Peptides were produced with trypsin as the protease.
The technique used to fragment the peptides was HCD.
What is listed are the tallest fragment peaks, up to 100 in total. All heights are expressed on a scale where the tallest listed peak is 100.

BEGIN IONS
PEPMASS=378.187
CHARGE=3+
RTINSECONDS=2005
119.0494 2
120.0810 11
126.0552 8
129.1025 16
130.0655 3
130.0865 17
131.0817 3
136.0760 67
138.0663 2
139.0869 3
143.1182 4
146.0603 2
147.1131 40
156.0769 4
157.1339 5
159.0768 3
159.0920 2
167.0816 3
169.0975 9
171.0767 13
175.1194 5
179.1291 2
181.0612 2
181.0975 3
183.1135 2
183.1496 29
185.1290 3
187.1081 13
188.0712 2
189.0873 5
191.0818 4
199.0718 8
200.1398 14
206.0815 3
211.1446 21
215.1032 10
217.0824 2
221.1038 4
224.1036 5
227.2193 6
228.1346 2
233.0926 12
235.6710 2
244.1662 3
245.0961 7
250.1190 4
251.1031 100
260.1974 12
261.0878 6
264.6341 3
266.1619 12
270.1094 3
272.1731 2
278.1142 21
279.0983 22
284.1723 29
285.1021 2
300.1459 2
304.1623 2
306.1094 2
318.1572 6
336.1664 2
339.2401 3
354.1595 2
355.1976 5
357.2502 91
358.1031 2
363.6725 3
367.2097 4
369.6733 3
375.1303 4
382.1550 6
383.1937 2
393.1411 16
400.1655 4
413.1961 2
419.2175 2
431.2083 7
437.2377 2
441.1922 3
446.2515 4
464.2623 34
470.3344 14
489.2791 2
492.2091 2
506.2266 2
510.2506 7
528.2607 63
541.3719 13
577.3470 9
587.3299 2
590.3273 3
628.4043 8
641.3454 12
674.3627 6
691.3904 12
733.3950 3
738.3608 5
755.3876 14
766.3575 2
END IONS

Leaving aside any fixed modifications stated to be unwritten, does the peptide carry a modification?
Yes. On the peptide: oxidation on M7.

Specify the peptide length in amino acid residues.
Peptide length = 9 residues.

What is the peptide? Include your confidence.
VDYNLPM(ox)HK (prob. 99%)

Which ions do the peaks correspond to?
mz,ion
129.1025,y1-H2O
130.0865,y1-NH3
136.0760,imm Y
147.1131,y1
187.1081,a2
215.1032,b2
264.6341,y4^2
266.1619,y2-H2O
284.1723,y2
367.2097,y3-CH4SO
382.1550,internal PM(ox)H
393.1411,internal DYN
413.1961,y3-H2O
431.2083,y3
464.2623,y4-CH4SO
492.2091,b4
506.2266,internal DYNL
510.2506,y4-H2O
528.2607,y4
577.3470,y5-CH4SO
641.3454,y5
691.3904,y6-CH4SO
738.3608,y6-NH3
755.3876,y6

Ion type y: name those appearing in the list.
y1, y2, y3, y4, y5 and y6.

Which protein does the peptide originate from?
Ribosomal protein L4 (rpl4, Q7ZW95), residues 275 to 283.

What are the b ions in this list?
b2 and b4.

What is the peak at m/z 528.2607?
You are looking at y4 at m/z 528.2607, which corresponds to the last 4 residues (PMHK), charge 1+.